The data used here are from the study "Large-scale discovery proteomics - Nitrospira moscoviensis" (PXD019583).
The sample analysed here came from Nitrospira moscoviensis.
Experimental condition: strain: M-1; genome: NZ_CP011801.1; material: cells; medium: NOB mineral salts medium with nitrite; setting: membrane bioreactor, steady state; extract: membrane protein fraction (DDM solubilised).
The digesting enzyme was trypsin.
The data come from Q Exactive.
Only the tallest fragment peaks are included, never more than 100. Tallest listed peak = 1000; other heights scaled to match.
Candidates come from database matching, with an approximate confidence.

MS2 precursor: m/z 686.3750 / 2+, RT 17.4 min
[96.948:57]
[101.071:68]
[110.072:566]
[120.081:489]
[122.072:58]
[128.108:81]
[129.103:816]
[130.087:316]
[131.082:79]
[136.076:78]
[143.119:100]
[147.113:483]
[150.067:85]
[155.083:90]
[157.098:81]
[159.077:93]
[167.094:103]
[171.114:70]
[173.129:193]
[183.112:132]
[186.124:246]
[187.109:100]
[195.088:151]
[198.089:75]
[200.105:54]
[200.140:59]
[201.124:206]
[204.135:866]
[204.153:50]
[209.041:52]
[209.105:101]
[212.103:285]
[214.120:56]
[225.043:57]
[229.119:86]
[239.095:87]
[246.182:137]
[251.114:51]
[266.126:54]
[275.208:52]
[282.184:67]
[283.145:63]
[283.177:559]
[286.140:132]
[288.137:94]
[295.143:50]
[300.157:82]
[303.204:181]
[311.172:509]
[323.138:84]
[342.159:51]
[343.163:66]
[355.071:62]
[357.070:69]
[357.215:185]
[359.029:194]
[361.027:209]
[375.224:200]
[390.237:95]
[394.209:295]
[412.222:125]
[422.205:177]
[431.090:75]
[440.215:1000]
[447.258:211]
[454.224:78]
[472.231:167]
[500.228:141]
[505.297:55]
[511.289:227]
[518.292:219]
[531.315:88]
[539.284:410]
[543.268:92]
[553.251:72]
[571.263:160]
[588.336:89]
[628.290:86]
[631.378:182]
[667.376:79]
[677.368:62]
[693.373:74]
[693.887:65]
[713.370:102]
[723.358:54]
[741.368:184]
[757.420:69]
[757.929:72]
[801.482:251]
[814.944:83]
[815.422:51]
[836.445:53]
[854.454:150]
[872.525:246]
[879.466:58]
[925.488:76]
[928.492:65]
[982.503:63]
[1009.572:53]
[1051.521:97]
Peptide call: GTFGHAGLIAGSVGK (99%)
Mods: none | Elemental formula: C61H98N18O18 | Mass error: +3.5 ppm | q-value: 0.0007 | From protein: Bifunctional NAD(P)H-hydrate repair enzyme (nnr, A0A0K2GIS6) | Residues: 249-263 | Protein's organism: Nitrospira moscoviensis
Fragment annotation: y1 (147.113); y2 (204.135); y3 (303.204); y4 (390.237); y5 (447.258); y6 (518.292); y7 (631.378); y9 (801.482); y10 (872.525); y11 (1009.572); y11^2 (505.297); b2 (159.077); b5 (500.228); b6 (571.263); b7 (628.290); b8 (741.368); b9 (854.454); b10 (925.488); b11 (982.503); y1-H2O (129.103); y1-NH3 (130.087); y2-H2O (186.124); y2-NH3 (187.109); b3-H2O (288.137); b6-H2O (553.251); b8-H2O (723.358); b9-H2O (836.445); b12-H2O (1051.521); a2 (131.082); a5 (472.231); a6 (543.268); a8 (713.370); p-H2O^2 (677.368); GHA internal (266.126); FGH internal (342.159); imm. H (110.072); imm. F (120.081)